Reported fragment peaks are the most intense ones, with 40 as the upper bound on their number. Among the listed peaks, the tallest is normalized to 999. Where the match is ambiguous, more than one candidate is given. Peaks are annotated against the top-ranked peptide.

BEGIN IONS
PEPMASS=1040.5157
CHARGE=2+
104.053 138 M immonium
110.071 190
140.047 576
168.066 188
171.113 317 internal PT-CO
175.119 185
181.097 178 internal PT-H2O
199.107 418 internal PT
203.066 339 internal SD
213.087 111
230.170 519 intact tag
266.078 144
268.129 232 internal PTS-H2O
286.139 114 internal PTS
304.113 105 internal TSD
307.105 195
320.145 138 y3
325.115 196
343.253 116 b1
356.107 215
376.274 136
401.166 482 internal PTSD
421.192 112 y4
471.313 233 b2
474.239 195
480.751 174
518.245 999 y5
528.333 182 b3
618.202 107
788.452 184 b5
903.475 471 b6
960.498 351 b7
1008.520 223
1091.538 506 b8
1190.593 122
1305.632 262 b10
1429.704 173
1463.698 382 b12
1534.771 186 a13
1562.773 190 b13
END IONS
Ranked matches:
- (tmt)-LQGPYN(deam)GMVDTGVPTSDV (prob. 90%)
Modifications: a TMT 6/10/11-plex tag on the N-terminus and deamidation on N6 | Precursor error: +6.5 ppm | Organism: Nematostella vectensis | Neutral mass: 2079.017 Da

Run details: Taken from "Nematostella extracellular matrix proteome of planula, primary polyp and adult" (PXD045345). The sample analysed here came from Nematostella vectensis. Sample details: material: decellularized mesoglea (extracellular matrix). For digestion, trypsin was used. MS/MS acquired on Q Exactive.